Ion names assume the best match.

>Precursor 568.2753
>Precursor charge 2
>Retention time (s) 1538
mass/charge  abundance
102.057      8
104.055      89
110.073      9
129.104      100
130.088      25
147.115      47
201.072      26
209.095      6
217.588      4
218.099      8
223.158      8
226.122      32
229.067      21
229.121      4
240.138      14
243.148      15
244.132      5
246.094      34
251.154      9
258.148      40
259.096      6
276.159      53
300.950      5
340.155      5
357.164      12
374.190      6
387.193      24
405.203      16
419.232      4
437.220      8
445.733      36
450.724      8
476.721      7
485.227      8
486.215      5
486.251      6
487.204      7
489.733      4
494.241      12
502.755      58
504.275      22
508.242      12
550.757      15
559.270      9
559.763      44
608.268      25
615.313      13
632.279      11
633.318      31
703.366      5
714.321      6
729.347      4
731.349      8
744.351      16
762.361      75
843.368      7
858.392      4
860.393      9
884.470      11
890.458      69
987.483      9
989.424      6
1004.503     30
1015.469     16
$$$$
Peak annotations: 147.115 (y1 +K), 276.159 (y2 +E), 405.203 (y3 +E), 504.275 (y4 +V), 633.318 (y5 +E), 762.361 (y6 +E), 890.458 (y7 +K), 445.733 (y7++), 1004.503 (y8 +N), 502.755 (y8++), 246.094 (b2 +MN), 374.190 (b3 +K), 632.279 (b5 +EE), 731.349 (b6 +V), 860.393 (b7 +E), 129.104 (y1-H2O), 130.088 (y1-NH3), 258.148 (y2-H2O), 387.193 (y3-H2O), 744.351 (y6-H2O), 437.220 (y7-NH3++), 987.483 (y8-NH3), 494.241 (y8-NH3++), 229.067 (b2-NH3), 357.164 (b3-NH3), 485.227 (b4-H2O), 714.321 (b6-NH3), 843.368 (b7-NH3), 486.215 (b8-H2O++), 218.099 (a2), 559.270 (parent-H2O++), 559.763 (parent-NH3++), 229.121 (internal EV), 243.148 (internal NK), 259.096 (internal EE), 102.057 (imm(E)), 104.055 (imm(M))
Proposed sequence: MNKEEVEEK, 99%
Calculated mass: 1134.5227 Da; Precursor error: +11.8 ppm; Protein match: Catabolite control protein A (ccpA, A0A4R9CF12); Protein's organism: Carnobacterium divergens; Termini: one end was not made by the enzyme; Residues whose order the peaks leave open: none

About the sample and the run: Conditions of this sample: material: bacterial cells; medium: meat simulation medium; time: exponential growth phase. Proteins were digested with trypsin. Data were collected with HCD fragmentation on Q Exactive HF-X.